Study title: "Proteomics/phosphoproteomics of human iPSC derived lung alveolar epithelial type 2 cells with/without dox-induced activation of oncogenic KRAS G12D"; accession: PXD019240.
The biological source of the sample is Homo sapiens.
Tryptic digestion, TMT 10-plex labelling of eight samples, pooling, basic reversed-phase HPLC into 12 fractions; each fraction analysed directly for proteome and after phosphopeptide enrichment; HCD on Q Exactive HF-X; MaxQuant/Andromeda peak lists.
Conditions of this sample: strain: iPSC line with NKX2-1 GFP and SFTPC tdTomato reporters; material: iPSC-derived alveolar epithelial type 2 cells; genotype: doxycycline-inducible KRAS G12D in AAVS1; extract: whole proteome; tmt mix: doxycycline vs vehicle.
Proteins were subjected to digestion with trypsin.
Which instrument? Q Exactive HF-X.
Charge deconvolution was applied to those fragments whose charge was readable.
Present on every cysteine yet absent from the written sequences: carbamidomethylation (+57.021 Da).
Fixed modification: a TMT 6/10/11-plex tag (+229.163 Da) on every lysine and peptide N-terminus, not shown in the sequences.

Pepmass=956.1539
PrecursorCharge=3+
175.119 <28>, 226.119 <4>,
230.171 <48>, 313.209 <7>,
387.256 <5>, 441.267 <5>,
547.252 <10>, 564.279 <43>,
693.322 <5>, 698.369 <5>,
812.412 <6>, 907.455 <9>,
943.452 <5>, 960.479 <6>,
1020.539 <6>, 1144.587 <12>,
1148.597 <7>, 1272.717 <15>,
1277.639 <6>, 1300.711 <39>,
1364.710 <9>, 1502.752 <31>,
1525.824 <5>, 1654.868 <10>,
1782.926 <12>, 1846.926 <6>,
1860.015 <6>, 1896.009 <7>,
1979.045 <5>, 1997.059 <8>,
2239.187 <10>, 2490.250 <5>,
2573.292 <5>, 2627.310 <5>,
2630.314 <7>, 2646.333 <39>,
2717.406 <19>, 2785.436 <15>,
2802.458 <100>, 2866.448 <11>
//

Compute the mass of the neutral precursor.
2865.440 Da, which is the difference m/z − 1.00728 multiplied by 3.

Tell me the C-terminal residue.
Arginine [R].

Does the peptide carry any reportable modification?
Yes, the peptide carries oxidation on M1.

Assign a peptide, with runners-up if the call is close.
M(ox)QQENMKPQEQLTLEPYER (0.90) / MQQENM(ox)KPQEQLTLEPYER (0.05)

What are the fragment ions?
whole tag 230.171, y4 564.279, b7-CH4SO 1300.711, y12 1502.752, y1 175.119, b11-CH4SO 1782.926, p 2866.448, b15-CH4SO 2239.187, b10-CH4SO 1654.868, y4-NH3 547.252, b7 1364.710, y7 907.455, b13-CH4SO 1997.059, y9 1148.597, b12-CH4SO 1896.009, b5-CH4SO 812.412, y13 1860.015, b11 1846.926, y8 1020.539, y10 1277.639, y5 693.322, b4-CH4SO 698.369, b6-CH4SO 943.452, b2-CH4SO 441.267, y18 2490.250, b9-CH4SO 1525.824

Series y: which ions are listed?
y1, y4, y5, y7, y8, y9, y10, y12, y13 and y18.

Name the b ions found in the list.
b7 and b11.

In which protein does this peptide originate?
rRNA 2'-O-methyltransferase fibrillarin (FBL, P22087), residues 286 to 304.